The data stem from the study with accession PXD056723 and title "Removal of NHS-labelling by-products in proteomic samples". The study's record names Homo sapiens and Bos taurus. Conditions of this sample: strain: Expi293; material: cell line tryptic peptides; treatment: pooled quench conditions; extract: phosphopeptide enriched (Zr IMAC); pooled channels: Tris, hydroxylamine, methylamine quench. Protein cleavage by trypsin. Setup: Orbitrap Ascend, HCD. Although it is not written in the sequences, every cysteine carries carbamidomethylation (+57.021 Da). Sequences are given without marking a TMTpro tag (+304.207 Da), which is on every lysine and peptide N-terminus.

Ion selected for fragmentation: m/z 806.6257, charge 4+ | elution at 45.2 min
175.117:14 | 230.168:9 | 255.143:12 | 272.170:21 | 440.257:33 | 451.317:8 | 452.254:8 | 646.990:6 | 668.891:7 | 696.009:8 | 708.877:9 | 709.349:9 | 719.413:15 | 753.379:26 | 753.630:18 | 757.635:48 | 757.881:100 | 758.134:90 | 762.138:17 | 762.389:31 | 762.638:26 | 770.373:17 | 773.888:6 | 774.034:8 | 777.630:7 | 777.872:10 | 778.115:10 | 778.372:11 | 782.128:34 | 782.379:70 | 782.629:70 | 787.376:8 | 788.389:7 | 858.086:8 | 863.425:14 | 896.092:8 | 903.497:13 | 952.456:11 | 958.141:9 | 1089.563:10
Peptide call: MRPVDADEAREPREEPGS(ph)PLS(ph)PAPR
Match probability: 0.90
PTMs: phosphorylation on S18 and phosphorylation on S21
Elemental formula: C123[13C]7H214N38[15N]2O49P2S
Calculated monoisotopic mass: 3222.4855 Da
Mass error: -3.7 ppm
Share of listed intensity explained: 36%
Bond coverage: 6 of 24
Peaks accounted for:
y1: 175.117
y2-NH3: 255.143
y2: 272.170
y4: 440.257
b5++: 452.254
b15+++: 696.009
y7-H3PO4: 719.413
precursor-H3PO4++++: 782.128
precursor-H3PO4++++ isotope: 782.379
precursor-H3PO4++++ 2nd isotope: 782.629
b5: 903.497
b7: 1089.563